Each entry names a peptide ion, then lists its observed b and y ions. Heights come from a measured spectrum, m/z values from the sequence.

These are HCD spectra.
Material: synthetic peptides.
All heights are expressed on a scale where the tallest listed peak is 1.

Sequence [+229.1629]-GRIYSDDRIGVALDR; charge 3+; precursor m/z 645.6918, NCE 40
```
1) picco 175.119 int. 1.00 y1
2) picco 222.150 int. 0.03 b2^2+
3) picco 287.192 int. 0.03 b1
4) picco 290.146 int. 0.03 y2
5) picco 403.230 int. 0.03 y3
6) picco 403.740 int. 0.01 b5^2+
7) picco 443.293 int. 0.05 b2
8) picco 450.275 int. 0.32 y8^2+
9) picco 461.253 int. 0.09 b6^2+
10) picco 474.267 int. 0.08 y4
11) picco 507.788 int. 0.51 y9^2+
12) picco 518.767 int. 0.12 b7^2+
13) picco 573.336 int. 0.04 y5
14) picco 596.817 int. 0.03 b8^2+
15) picco 630.357 int. 0.25 y6
16) picco 690.349 int. 0.01 y12^2+
17) picco 719.440 int. 0.01 b4
18) picco 743.441 int. 0.16 y7
19) picco 766.923 int. 0.04 b12^2+
20) picco 806.472 int. 0.02 b5
21) picco 880.978 int. 0.12 b14^2+
22) picco 921.499 int. 0.21 b6
23) picco 1036.526 int. 0.06 b7
```

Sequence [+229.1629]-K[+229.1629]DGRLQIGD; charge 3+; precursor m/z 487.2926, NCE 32
```
1) picco 134.045 int. 0.24 y1
2) picco 191.066 int. 0.38 y2
3) picco 294.218 int. 0.11 b1^2+
4) picco 304.150 int. 0.09 y3
5) picco 351.731 int. 1.00 b2^2+
6) picco 380.242 int. 0.04 b3^2+
7) picco 458.292 int. 0.11 b4^2+
8) picco 514.834 int. 0.43 b5^2+
9) picco 578.864 int. 0.19 b6^2+
10) picco 635.406 int. 0.05 b7^2+
11) picco 663.917 int. 0.06 b8^2+
12) picco 758.416 int. 0.38 y7
13) picco 873.442 int. 0.05 y8
```

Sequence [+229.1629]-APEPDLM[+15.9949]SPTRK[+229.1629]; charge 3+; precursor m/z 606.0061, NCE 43
```
1) picco 266.692 int. 0.10 y2^2+
2) picco 301.207 int. 1.00 b1
3) picco 317.216 int. 0.02 y3^2+
4) picco 365.742 int. 0.42 y4^2+
5) picco 376.276 int. 0.32 y1
6) picco 398.260 int. 0.05 b2
7) picco 409.258 int. 0.13 y5^2+
8) picco 527.303 int. 0.52 b3
9) picco 532.377 int. 0.01 y2
10) picco 539.318 int. 0.09 y7^2+
11) picco 645.358 int. 0.05 y9^2+
12) picco 730.477 int. 0.05 y4
13) picco 739.382 int. 0.55 b5
14) picco 758.406 int. 0.03 y11^2+
15) picco 817.509 int. 0.05 y5
16) picco 852.466 int. 0.07 b6
```

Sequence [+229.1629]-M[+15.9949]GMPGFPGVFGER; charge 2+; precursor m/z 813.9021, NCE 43
```
1) picco 175.119 int. 1.00 y1
2) picco 304.162 int. 0.11 y2
3) picco 361.183 int. 0.19 y3
4) picco 377.206 int. 0.13 b1
5) picco 434.227 int. 0.14 b2
6) picco 508.251 int. 0.21 y4
7) picco 565.268 int. 0.14 b3
8) picco 607.320 int. 0.08 y5
9) picco 664.341 int. 0.10 y6
10) picco 719.342 int. 0.12 b5
11) picco 761.394 int. 0.53 y7
12) picco 866.410 int. 0.08 b6
13) picco 908.462 int. 0.08 y8
14) picco 965.484 int. 0.14 y9
15) picco 1020.484 int. 0.05 b8
16) picco 1062.537 int. 0.64 y10
17) picco 1193.577 int. 0.05 y11
18) picco 1250.599 int. 0.28 y12
```

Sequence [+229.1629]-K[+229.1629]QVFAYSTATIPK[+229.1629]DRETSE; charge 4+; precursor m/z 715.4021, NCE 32
```
1) picco 148.060 int. 0.20 y1
2) picco 294.218 int. 0.30 b1^2+
3) picco 358.247 int. 0.70 b2^2+
4) picco 407.781 int. 1.00 b3^2+
5) picco 481.315 int. 0.70 b4^2+
6) picco 516.834 int. 0.90 b5^2+
7) picco 587.428 int. 0.20 b1
8) picco 595.814 int. 0.60 y8^2+
9) picco 598.366 int. 0.40 b6^2+
10) picco 621.284 int. 0.50 y5
11) picco 641.882 int. 0.50 b7^2+
12) picco 652.356 int. 0.20 y9^2+
13) picco 692.405 int. 0.50 b8^2+
14) picco 702.880 int. 0.10 y10^2+
15) picco 727.924 int. 0.40 b9^2+
16) picco 738.399 int. 0.10 y11^2+
17) picco 746.775 int. 0.30 b14^3+
18) picco 778.448 int. 0.40 b10^2+
19) picco 788.923 int. 0.20 y12^2+
20) picco 832.439 int. 0.30 y13^2+
21) picco 913.970 int. 0.10 y14^2+
22) picco 949.489 int. 0.20 y15^2+
23) picco 1023.023 int. 0.30 y16^2+
24) picco 1190.621 int. 0.40 y8
```

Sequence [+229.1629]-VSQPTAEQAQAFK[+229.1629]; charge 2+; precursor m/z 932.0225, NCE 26
```
1) picco 329.239 int. 0.50 b1
2) picco 376.276 int. 0.33 y1
3) picco 416.271 int. 0.33 b2
4) picco 523.344 int. 0.33 y2
5) picco 544.329 int. 1.00 b3
6) picco 594.381 int. 0.33 y3
7) picco 1319.716 int. 0.33 y10
```

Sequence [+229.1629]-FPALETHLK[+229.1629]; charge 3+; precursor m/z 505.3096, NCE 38
```
1) picco 313.713 int. 0.44 y3^2+
2) picco 364.237 int. 0.16 y4^2+
3) picco 376.276 int. 0.75 y1
4) picco 377.239 int. 0.31 b1
5) picco 428.758 int. 0.02 y5^2+
6) picco 474.291 int. 0.03 b2
7) picco 485.300 int. 0.03 y6^2+
8) picco 489.360 int. 1.00 y2
9) picco 513.284 int. 0.07 b7^2+
10) picco 520.819 int. 0.01 y7^2+
11) picco 545.328 int. 0.41 b3
12) picco 569.345 int. 0.11 y8^2+
13) picco 626.419 int. 0.21 y3
14) picco 658.413 int. 0.28 b4
15) picco 727.466 int. 0.09 y4
16) picco 787.455 int. 0.29 b5
17) picco 856.509 int. 0.03 y5
18) picco 888.503 int. 0.19 b6
```